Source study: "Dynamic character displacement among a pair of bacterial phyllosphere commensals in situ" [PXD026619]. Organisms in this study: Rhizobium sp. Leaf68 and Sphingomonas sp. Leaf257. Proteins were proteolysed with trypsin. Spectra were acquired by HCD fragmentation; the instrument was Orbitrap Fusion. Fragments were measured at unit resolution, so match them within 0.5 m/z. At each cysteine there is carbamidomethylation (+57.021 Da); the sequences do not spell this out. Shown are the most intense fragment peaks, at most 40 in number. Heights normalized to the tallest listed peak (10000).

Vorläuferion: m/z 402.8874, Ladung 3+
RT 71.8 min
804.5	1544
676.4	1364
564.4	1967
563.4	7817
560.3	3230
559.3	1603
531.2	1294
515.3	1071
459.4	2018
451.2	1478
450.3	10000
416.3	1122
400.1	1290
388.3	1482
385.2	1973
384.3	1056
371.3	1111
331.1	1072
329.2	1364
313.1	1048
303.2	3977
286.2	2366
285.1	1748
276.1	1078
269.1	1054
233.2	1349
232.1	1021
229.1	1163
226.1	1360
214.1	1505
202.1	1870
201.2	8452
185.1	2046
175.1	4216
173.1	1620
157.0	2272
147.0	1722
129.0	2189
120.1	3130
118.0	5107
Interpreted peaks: 120.1 (F immonium) | 175.1 (y1) | 201.2 (a2) | 229.1 (b2) | 286.2 (y2-NH3) | 303.2 (y2) | 385.2 (b4-H2O) | 450.3 (y3) | 451.2 (y3 isotope) | 531.2 (b6) | 563.4 (y4) | 564.4 (y4 isotope) | 676.4 (y5) | 804.5 (y7)
Best match: DLSSGAILFQR
Chance of being right: 99%
Formula: C53H87N15O17 | Explained intensity: 54% | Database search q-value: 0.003 | Order taken from the database: D1-L2, G5-A6